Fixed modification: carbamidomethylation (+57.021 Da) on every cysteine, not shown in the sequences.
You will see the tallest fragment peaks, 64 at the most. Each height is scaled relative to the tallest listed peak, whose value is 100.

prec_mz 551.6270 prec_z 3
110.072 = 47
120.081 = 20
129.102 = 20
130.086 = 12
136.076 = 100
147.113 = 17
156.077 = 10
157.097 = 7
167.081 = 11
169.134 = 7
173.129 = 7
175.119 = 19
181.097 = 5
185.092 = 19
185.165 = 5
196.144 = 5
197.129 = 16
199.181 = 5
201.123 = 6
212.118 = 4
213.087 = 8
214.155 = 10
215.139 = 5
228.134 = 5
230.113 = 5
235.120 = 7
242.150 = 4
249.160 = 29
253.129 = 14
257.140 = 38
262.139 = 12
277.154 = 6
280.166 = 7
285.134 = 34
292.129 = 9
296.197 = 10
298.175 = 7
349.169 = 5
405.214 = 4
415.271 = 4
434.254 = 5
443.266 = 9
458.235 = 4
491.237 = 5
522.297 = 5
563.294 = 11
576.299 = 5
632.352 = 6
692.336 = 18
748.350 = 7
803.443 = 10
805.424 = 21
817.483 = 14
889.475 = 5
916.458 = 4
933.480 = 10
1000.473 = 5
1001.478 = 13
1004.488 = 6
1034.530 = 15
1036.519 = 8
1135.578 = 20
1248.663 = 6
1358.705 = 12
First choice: LYQLTTQLEEMKR
Reliability: very high, 99%
Mods: none; Monoisotopic mass: 1651.8603 Da; Error: -0.7 ppm; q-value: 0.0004; Neutral mass: 1651.859 Da; Order taken from the database: L1-Y2, M11-K12
Annotated peaks:
136.076,imm(Y)
175.119,y1
249.160,a2
277.154,b2
405.214,b3
434.254,y3
458.235,y7-H2O 2+
563.294,y4
692.336,y5
805.424,y6
916.458,y7-NH3
933.480,y7
1034.530,y8
1135.578,y9
1248.663,y10
1358.705,y11-H2O

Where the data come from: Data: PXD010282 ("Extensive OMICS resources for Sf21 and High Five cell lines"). Organisms in this study: Spodoptera frugiperda and Trichoplusia ni. Sample details: strain: Sf21; material: cells; extract: tryptic peptides, high pH reversed-phase prefractionated; method: MaxQuant Andromeda peak list, HCD FTMS. The proteins underwent trypsin digestion. Multiply charged fragments may be listed at their singly charged m/z, since the data were charge-deconvoluted.